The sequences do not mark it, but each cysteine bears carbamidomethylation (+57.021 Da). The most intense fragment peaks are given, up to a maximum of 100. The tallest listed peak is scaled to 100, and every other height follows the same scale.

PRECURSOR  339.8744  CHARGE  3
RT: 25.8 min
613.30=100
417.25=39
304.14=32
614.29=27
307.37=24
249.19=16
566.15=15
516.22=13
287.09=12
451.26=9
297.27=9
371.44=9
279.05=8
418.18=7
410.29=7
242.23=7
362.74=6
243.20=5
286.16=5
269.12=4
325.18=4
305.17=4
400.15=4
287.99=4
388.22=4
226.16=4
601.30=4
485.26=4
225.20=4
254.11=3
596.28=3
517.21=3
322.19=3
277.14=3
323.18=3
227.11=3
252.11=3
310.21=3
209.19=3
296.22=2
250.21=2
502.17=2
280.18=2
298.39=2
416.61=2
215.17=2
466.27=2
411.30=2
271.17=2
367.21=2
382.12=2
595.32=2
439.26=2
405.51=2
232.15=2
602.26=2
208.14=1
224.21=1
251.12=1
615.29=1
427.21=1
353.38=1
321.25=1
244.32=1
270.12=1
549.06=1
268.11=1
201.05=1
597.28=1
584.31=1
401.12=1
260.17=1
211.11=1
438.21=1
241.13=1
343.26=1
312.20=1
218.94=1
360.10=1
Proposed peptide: YLKPVIER, 0.98
Modified residues: none
Molecular formula: C48H80N12O12
Monoisotopic mass: 1016.6019 Da
From protein: UvrABC system protein A (uvrA, O34863)
Protein positions: 933-940
Taxon: Bacillus subtilis
Matched peaks: 304.14 is y2 | 417.25 is y3 | 516.22 is y4 | 613.30 is y5 | 307.37 is y5 2+ | 371.44 is y6 2+ | 277.14 is b2 | 601.30 is b5 | 287.09 is y2-NH3 | 249.19 is a2 | 418.18 is y3 isotope | 517.21 is y4 isotope | 602.26 is b5 isotope | 614.29 is y5 isotope

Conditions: Organism(s): Bacillus subtilis subsp. subtilis NCIB 3610 = ATCC 6051 = DSM 10. Sample details: strain: NCIB 3610; material: pellicle biofilm cells; time: 32 h. Digested with trypsin. Peptide fragmentation: HCD. Fragments were measured at unit resolution, so match them within 0.5 m/z.